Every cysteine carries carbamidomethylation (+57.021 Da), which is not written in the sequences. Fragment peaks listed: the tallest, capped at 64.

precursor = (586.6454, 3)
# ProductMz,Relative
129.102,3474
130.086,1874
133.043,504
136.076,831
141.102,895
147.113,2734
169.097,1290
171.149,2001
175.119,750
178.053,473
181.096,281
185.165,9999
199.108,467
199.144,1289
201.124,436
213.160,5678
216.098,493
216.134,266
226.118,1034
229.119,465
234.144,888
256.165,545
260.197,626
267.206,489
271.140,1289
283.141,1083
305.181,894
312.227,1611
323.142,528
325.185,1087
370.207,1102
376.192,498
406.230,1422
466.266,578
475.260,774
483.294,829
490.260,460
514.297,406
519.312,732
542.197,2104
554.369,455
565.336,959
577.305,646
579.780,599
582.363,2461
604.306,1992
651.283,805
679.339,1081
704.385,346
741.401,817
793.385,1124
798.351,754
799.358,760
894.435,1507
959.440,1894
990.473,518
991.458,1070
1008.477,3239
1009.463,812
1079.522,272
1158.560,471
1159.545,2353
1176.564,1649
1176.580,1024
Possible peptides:
1. VIVVGNPANTNCLTASK | 99%
Mods: only the fixed ones | Formula: C74H128N22O25S | Monoisotopic mass: 1756.9142 Da | Mass error: +0.1 ppm | Matched intensity: 72% | Cleavages seen: 13 of 16 | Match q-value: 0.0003 | Protein: Malate dehydrogenase, cytoplasmic (MDH1, P40925) | Protein's organism: Homo sapiens | Precursor neutral mass: 1756.914 Da | Residues the ladder does not order: V1-I2, V4-N6
Peaks accounted for:
147.113: y1
234.144: y2
305.181: y3
406.230: y4
519.312: y5
679.339: y6
793.385: y7
894.435: y8
1008.477: y9
1079.522: y10
1176.564: y11
213.160: b2
312.227: b3
582.363: b6
129.102: y1-H2O
130.086: y1-NH3
216.134: y2-H2O
990.473: y9-H2O
991.458: y9-NH3
1158.560: y11-H2O
1159.545: y11-NH3
579.780: y11-H2O^2
565.336: b6-NH3
185.165: a2
554.369: a6
141.102: internal PA-CO
169.097: internal PA
171.149: internal VV-CO
199.144: internal VV
216.098: internal NT
256.165: internal VVG
271.140: internal VGN
283.141: internal NPA
370.207: internal VVGN
133.043: immonium C(cam)

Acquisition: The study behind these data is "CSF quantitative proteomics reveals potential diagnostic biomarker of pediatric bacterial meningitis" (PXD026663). Material from Homo sapiens was analysed. Sample details: material: cerebrospinal fluid. The proteins were cleaved with trypsin. Acquired on Q Exactive. The peak lists were processed by MaxQuant, which moves fragments of known charge to their 1+ m/z.